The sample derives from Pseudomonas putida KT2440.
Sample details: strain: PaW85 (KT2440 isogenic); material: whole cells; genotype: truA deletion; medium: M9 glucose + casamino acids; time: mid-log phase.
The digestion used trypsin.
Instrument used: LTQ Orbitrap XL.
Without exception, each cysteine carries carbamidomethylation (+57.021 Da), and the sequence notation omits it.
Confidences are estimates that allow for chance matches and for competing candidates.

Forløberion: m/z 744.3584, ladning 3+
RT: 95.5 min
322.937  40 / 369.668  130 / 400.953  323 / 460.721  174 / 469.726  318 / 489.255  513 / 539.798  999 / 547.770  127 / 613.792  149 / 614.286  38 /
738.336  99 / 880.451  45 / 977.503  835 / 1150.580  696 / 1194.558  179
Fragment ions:
369.668 → b6(2+)
460.721 → b8-H2O(2+)
469.726 → b8(2+)
489.255 → y9(2+)
547.770 → b10(2+)
738.336 → b6
880.451 → y8
977.503 → y9
1194.558 → y11
Possible sequences: {"NSHVYHLSVGCPSYNQVAAK": "85%", "other": "15%"}
PTMs: only the fixed ones
Chemical formula: C97H147N29O30S
Mass error: -2.5 ppm
Explained intensity: 52%
Cleavages seen: 6 of 19
Residues whose order the peaks leave open: N1-H6, L7-S8, S13-K20